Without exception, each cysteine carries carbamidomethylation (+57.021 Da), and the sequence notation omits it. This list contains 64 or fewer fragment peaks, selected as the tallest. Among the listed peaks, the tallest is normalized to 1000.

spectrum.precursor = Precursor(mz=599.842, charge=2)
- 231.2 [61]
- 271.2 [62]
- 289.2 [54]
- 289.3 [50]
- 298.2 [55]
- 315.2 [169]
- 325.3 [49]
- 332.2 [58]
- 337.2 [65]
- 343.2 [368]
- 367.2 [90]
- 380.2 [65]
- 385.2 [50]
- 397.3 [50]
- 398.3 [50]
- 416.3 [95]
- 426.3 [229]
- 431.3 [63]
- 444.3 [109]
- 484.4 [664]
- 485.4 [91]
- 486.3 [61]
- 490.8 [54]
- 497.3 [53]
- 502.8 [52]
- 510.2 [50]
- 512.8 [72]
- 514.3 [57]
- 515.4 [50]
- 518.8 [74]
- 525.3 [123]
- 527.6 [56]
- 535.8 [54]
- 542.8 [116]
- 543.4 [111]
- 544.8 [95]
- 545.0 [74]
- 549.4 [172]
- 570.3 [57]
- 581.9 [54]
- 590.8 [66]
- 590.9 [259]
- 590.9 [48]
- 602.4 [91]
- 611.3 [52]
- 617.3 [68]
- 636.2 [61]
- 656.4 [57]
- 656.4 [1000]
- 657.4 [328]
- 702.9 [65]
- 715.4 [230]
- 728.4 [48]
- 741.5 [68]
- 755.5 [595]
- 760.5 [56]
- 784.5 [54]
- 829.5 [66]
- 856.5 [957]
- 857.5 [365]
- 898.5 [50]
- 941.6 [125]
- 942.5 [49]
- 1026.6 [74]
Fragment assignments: y4 484.4, y6 656.4, y7 755.5, y8 856.5, y10 1026.6, y11²⁺ 549.4, b4 343.2, b5 444.3, b6 543.4, b8 715.4, y2-NH3 271.2, b4-H2O 325.3, b5-H2O 426.3, b6-H2O 525.3, a4 315.2, a5 416.3, a9 784.5, parent-H2O²⁺ 590.9, y6 M+1 657.4, y8 M+1 857.5
Candidate: TAGLTVGDPVLR, probability 99%
Calculated mass: 1197.6717 Da | Share of listed intensity explained: 68% | Backbone bonds with an ion: 6 of 11 | Species: Saccharomyces cerevisiae | Observed mass: 1197.669 Da | Peptide ends: one end was not made by the enzyme | Residues the ladder does not order: G3-L4, G7-D8, P9-R12

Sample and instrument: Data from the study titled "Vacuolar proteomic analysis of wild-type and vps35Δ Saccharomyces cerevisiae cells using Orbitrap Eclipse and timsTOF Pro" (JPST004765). organism=Saccharomyces cerevisiae. The sample: strain: BY4741; material: isolated vacuoles; genotype: wild type; time: stationary phase. The peptides result from digestion with trypsin. Expect fragment mass errors of up to 0.5 m/z.